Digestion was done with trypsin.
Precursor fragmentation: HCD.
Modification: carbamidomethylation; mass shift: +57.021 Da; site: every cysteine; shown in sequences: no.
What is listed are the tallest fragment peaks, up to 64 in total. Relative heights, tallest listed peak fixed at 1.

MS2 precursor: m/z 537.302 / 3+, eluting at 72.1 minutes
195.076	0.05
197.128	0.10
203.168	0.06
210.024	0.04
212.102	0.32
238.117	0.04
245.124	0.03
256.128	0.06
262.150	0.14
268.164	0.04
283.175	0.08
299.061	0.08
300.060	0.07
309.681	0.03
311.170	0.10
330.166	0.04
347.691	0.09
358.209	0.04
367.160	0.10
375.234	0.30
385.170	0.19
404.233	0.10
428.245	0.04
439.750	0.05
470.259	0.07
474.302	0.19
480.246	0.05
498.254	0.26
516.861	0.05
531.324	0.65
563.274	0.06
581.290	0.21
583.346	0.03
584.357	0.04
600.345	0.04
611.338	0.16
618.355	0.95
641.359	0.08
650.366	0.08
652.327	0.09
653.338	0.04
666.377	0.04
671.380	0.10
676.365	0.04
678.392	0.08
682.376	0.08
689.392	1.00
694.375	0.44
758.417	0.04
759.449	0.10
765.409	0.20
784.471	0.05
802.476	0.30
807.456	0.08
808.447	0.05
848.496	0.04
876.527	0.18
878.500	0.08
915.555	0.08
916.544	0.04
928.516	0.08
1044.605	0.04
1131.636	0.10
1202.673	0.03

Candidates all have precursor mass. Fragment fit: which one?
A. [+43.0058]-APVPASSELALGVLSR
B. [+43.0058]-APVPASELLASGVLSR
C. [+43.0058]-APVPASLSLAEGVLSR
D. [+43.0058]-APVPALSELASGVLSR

B = [+43.0058]-APVPASELLASGVLSR.

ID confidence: 0.99
Peaks accounted for: 689.392 (y7) | 618.355 (y6) | 531.324 (y5) | 212.102 (b2) | 802.476 (y8) | 375.234 (y3) | 498.254 (internal PASEL) | 581.290 (internal PVPASE) | 385.170 (internal PASE) | 474.302 (y4) | 611.338 (internal PASELL) | 262.150 (y2) | 1131.636 (y11) | 197.128 (internal PV) | 671.380 (y7-H2O) | 311.170 (b3) | 283.175 (a3) | 650.366 (y13 2+) | 915.555 (y9) | 641.359 (y13-H2O 2+) | 256.128 (internal PAS) | 784.471 (y8-H2O) | 268.164 (internal VPA) | 238.117 (internal PAS-H2O) | 600.345 (y6-H2O) | 330.166 (internal SEL) | 1044.605 (y10) | 358.209 (y3-NH3) | 245.124 (y2-NH3) | 309.681 (y6 2+) | 1202.673 (y12)